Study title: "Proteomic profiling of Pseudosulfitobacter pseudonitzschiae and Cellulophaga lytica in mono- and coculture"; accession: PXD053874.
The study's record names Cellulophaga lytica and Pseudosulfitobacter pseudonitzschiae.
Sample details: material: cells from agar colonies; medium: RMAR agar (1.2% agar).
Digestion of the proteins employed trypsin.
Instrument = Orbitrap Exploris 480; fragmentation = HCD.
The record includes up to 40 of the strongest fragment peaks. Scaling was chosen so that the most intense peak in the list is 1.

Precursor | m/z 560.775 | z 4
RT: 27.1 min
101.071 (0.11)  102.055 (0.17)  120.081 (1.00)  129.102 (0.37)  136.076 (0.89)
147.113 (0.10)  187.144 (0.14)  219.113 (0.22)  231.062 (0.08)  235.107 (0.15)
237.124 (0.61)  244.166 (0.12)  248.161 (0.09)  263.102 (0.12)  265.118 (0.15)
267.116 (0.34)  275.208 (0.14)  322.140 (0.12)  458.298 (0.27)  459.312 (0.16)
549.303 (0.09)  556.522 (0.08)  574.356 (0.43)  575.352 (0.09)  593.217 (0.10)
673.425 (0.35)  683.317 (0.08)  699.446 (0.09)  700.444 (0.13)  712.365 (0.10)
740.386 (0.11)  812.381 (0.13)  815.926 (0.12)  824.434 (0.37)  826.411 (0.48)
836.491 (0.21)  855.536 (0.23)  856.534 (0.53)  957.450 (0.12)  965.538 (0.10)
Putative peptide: FDDTNPAKEEQEYVDAIKK - 99%
Elemental formula: C98H150N24O36 | Calculated monoisotopic mass: 2239.0645 Da | Backbone bonds with an ion: 9 of 18 | Source protein: Glutamine--tRNA ligase (Celly_1323, F0RHA9) | Protein's organism: Cellulophaga lytica | Measured neutral mass: 2239.071 Da | Residues the ladder does not order: F1-D2, D3-N5, P6-A7, K8-Q11, D15-I17
Peaks accounted for:
- 101.071: immonium Q
- 102.055: immonium E
- 120.081: immonium F
- 129.102: y1-H2O
- 136.076: immonium Y
- 147.113: y1
- 231.062: internal-DD
- 235.107: a2
- 263.102: b2
- 275.208: y2
- 556.522: parent-NH3^4
- 574.356: y5
- 593.217: b5
- 673.425: y6
- 740.386: y12^2
- 815.926: y14-NH3^2
- 824.434: y14^2
- 836.491: y7
- 965.538: y8